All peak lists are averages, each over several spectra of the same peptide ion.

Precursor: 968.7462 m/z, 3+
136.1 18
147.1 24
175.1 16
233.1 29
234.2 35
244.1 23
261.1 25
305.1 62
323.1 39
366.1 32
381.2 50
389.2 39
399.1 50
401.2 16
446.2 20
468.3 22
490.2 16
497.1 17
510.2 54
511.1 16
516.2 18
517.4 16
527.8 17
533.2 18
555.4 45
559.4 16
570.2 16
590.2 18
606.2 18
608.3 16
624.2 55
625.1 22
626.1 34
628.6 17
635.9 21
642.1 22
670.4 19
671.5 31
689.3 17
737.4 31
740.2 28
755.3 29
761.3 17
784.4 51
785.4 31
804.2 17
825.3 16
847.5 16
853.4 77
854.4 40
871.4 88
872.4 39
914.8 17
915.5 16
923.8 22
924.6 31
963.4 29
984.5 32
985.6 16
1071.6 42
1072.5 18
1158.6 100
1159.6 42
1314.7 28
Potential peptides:
#1 QS[Phospho]SMENISTPYQGSGVSSLSNDSSFSK - toss-up, 55%
#2 QSS[Phospho]MENISTPYQGSGVSSLSNDSSFSK - toss-up, 45%
These differ only in where the modification sits.
Ion assignments, assuming the first:
mz,ion
1158.6,y11
871.4,y8
853.4,b7-NH3 or y8-H2O
784.4,y7
381.2,y3
555.4,y5
1071.6,y10
1159.6,y11 M+1
872.4,y8 M+1
234.2,y2
366.1,b3-NH3
984.5,y9
785.4,y7 M+1
1314.7,y13
740.2,b6-NH3
147.1,y1
468.3,y4
923.8,y18++
670.4,y6
1072.5,y10 M+1
136.1,Y immonium
497.1,b4-NH3
985.6,y9 M+1

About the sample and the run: The sample analysed here came from Zea mays. Method used for fragmentation: HCD. Fragment tolerance: 0.5 m/z.